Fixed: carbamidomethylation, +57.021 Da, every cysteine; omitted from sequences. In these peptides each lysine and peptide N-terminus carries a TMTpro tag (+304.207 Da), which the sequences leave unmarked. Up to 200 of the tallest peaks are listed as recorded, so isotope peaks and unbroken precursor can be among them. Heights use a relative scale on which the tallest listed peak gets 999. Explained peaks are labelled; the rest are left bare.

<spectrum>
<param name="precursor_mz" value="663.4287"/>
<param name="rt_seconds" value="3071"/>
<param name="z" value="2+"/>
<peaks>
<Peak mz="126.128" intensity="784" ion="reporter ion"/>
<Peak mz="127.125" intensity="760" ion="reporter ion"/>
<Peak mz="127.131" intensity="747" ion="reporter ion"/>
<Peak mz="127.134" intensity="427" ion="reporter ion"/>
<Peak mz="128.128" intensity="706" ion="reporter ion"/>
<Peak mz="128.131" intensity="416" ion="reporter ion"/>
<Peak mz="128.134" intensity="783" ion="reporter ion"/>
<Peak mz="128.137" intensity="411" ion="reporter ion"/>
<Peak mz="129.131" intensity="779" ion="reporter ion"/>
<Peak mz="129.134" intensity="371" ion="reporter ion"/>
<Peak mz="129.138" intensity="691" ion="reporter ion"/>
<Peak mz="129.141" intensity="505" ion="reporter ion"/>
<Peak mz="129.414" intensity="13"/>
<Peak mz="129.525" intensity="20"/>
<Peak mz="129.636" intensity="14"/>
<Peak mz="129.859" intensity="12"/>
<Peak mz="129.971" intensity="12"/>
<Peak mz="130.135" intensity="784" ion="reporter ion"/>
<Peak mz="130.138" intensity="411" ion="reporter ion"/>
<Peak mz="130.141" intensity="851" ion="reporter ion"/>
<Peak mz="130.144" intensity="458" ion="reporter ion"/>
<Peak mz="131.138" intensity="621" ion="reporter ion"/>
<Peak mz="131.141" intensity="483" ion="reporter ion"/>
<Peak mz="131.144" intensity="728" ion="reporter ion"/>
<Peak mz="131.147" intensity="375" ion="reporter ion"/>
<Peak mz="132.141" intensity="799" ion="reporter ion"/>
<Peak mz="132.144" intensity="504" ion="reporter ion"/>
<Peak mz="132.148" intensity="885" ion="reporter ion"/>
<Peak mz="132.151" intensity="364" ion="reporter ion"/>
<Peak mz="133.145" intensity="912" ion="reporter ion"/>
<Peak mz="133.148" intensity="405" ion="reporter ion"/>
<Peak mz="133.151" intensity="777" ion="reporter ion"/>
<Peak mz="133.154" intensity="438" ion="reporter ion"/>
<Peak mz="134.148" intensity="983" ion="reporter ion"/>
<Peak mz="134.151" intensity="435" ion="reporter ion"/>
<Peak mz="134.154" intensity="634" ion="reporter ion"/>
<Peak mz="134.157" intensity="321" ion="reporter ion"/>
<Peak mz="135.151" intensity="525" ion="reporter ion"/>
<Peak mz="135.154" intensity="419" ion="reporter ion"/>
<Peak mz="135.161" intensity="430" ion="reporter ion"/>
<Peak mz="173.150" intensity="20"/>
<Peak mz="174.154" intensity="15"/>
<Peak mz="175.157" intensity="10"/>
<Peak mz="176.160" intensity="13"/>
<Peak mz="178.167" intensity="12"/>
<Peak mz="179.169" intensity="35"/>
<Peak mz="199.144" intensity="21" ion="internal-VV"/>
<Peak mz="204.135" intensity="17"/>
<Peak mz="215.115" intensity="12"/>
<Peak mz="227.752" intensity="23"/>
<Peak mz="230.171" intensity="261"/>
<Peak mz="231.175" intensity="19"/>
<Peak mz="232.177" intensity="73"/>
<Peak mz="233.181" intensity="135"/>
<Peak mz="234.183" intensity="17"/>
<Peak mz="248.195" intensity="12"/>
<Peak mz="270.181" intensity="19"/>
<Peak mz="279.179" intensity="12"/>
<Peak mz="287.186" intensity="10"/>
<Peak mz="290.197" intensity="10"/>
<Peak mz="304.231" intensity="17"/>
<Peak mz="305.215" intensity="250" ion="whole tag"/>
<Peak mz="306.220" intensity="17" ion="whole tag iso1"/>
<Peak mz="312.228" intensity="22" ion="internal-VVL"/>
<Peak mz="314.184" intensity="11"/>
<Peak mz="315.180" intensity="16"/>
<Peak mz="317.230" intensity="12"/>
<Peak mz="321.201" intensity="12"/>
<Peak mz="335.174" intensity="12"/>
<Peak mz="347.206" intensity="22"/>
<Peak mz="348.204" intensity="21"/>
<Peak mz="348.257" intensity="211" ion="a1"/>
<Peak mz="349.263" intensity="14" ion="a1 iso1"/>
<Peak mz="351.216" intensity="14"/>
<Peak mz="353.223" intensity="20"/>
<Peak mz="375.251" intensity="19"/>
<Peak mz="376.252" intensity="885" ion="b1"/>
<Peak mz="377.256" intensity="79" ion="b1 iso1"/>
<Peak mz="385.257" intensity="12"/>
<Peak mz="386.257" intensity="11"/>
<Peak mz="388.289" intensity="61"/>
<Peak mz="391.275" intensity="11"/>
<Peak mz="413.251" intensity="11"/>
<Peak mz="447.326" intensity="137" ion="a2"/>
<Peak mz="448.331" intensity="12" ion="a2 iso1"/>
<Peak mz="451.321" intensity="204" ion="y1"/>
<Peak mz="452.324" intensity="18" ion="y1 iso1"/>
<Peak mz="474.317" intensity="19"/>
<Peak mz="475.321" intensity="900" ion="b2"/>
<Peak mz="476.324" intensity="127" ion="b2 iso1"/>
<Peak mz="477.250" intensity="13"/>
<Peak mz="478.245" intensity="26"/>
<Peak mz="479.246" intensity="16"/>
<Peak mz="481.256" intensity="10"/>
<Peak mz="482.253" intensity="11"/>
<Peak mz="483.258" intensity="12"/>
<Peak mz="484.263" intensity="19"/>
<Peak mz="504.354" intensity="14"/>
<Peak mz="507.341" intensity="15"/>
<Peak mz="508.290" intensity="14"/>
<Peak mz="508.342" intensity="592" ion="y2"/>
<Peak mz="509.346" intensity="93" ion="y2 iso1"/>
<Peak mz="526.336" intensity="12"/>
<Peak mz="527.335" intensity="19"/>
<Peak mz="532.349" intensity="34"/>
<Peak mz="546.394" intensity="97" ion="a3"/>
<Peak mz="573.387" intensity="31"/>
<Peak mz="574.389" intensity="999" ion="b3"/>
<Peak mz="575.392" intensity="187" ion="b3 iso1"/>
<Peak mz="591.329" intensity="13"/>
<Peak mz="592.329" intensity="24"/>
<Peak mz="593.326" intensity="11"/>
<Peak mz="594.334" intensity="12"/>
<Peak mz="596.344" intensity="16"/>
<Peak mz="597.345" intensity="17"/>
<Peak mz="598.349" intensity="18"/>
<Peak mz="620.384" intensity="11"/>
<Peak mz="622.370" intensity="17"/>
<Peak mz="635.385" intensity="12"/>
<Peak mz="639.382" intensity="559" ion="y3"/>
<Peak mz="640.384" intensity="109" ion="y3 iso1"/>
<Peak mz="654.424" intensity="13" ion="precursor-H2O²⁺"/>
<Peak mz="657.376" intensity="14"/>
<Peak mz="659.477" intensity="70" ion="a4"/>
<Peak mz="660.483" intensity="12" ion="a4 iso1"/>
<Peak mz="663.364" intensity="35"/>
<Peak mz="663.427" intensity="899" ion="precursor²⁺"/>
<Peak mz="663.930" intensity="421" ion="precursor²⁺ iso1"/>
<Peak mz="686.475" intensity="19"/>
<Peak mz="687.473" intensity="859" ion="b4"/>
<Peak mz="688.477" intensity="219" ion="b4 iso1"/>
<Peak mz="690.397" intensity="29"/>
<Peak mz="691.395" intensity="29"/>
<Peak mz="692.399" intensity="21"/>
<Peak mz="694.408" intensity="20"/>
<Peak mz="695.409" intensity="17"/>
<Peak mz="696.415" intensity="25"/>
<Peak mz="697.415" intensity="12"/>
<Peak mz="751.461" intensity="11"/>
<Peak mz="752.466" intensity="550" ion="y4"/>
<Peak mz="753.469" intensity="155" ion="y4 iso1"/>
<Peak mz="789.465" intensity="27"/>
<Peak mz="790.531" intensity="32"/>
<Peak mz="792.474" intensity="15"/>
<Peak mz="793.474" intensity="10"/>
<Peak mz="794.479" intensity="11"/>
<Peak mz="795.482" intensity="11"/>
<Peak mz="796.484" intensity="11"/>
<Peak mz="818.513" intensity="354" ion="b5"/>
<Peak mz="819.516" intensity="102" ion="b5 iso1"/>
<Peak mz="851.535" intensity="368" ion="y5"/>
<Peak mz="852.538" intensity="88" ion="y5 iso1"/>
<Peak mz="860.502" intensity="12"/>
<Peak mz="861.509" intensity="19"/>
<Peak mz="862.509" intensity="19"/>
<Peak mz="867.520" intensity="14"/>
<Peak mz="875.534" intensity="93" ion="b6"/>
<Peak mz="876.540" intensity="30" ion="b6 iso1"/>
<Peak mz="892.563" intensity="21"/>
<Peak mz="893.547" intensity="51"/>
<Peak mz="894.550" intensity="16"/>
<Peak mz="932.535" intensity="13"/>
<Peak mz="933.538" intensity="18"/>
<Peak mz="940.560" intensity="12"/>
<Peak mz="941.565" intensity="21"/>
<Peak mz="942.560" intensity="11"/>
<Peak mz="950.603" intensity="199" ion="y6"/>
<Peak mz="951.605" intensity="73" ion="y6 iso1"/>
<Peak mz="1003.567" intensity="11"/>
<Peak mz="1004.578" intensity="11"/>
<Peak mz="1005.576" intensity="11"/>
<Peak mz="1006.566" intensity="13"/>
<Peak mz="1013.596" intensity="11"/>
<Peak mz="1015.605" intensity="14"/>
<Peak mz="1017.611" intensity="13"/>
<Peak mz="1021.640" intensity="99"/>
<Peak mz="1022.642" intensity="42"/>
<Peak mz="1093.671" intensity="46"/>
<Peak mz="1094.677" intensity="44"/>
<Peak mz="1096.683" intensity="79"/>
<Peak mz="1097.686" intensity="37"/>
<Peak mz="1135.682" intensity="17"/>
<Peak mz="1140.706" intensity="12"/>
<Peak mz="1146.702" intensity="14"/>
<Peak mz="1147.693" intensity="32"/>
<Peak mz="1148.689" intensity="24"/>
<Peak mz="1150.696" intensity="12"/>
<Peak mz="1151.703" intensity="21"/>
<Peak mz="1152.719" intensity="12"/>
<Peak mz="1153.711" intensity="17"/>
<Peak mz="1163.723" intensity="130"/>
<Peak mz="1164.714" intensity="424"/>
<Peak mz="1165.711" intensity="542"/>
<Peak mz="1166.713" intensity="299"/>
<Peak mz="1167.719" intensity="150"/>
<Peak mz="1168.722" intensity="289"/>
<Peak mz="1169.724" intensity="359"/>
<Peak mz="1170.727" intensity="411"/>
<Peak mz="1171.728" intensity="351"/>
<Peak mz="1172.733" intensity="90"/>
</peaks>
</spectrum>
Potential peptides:
- AVVLMGK: near certain, 99%
Precursor mass error: +2.3 ppm
Protein: Large ribosomal subunit protein uL10 (RPLP0, P05388)
Protein positions: 51-57
Precursor neutral mass: 1324.843 Da

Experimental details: Biological source: Homo sapiens. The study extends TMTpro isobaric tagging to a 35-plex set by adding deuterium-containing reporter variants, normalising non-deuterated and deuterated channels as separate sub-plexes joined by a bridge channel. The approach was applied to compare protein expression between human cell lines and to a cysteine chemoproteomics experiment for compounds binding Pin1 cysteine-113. Protease for the digest: trypsin. Fragmentation technique: HCD.